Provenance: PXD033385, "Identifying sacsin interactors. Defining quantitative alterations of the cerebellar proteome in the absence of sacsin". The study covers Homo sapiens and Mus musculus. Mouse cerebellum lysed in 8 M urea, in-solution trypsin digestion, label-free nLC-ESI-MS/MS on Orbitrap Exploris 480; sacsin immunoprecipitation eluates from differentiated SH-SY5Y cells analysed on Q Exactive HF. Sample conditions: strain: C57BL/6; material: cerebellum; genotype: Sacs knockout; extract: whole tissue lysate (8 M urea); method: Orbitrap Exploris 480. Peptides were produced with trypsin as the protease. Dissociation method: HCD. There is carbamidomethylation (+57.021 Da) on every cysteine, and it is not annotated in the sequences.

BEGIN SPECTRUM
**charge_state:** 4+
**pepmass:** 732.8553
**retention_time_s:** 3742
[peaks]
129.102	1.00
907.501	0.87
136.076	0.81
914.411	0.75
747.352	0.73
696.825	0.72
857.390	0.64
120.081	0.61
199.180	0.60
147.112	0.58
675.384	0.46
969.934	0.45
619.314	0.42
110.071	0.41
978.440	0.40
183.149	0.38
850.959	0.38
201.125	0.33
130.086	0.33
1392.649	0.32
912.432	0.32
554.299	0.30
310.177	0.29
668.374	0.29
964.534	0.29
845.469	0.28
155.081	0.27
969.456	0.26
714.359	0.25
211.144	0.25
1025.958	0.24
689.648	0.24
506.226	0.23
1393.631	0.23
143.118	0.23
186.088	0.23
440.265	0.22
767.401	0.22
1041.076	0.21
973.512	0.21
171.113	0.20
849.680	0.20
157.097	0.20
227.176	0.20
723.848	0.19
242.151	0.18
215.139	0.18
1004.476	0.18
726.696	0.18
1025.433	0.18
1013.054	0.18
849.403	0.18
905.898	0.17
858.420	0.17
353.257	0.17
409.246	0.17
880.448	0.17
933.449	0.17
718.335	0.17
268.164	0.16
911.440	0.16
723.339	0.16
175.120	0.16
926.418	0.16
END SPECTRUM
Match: LIKDDFLQQNGYTPYDRFCPFYK
ID confidence: probable, 90%
PTMs: only the fixed ones
Elemental formula: C137H194N32O38S
Share of listed intensity explained: 46%
Bond coverage: 10 of 22
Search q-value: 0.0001
Observed mass: 2927.392 Da
Peak assignments: 129.102: y(1)-18, 136.076: immonium Y, 914.411: y(14)(2+), 747.352: y(11)(2+), 696.825: y(10)(2+), 857.390: y(13)(2+), 120.081: immonium F, 199.180: a(2), 147.112: y(1), 969.934: y(15)-17(2+), 978.440: y(15)(2+), 130.086: y(1)-17, 1392.649: y(10), 554.299: y(4), 310.177: y(2), 845.469: b(7), 506.226: internal KDDF, 227.176: b(2), 905.898: y(14)-17(2+)